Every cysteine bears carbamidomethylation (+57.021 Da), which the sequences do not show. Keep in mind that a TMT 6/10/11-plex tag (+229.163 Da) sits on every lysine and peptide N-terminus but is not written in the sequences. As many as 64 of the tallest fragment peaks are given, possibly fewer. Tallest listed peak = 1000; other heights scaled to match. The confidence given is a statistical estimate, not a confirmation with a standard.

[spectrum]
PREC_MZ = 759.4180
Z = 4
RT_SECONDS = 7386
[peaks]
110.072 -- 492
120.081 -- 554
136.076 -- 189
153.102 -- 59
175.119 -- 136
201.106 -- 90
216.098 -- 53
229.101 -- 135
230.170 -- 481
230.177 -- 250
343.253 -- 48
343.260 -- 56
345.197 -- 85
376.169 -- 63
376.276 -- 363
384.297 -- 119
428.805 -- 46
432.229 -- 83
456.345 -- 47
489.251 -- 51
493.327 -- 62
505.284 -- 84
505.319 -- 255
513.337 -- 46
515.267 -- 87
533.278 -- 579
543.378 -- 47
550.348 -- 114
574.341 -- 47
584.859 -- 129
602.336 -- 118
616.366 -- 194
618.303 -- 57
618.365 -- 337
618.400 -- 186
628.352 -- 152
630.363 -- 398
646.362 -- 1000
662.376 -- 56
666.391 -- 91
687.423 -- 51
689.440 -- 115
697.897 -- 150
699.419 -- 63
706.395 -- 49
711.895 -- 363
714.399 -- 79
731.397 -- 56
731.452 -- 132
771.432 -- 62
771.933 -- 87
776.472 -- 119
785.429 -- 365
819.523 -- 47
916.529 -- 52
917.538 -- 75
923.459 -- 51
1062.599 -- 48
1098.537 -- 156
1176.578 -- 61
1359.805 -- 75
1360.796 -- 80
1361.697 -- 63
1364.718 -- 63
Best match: KLGVENCYFPMFVSQSALEK
Posterior probability: 0.99
Intensity explained: 37%; Bonds covered: 11 of 19; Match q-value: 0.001; Measured neutral mass: 3033.643 Da; Residues whose order the peaks leave open: K1-V4, P10-Q15
Assigned peaks:
m/z 120.081: imm(F)
m/z 136.076: imm(Y)
m/z 230.170: cleaved tag
m/z 376.169: internal-FPM
m/z 376.276: y1
m/z 428.805: b4++
m/z 493.327: b5++
m/z 505.319: y2
m/z 550.348: b6++
m/z 618.400: y3
m/z 630.363: b7++
m/z 689.440: y4
m/z 711.895: b8++
m/z 776.472: y5
m/z 785.429: b9++

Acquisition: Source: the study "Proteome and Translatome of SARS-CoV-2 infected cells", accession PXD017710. Species of origin: Homo sapiens. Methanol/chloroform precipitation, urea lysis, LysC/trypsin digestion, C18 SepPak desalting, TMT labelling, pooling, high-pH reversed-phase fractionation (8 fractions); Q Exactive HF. Sample conditions: run type: fraction series; material: cells; fraction: 7. Cleaved with trypsin. The mass spectrometer used was Q Exactive HF, with HCD as the fragmentation method.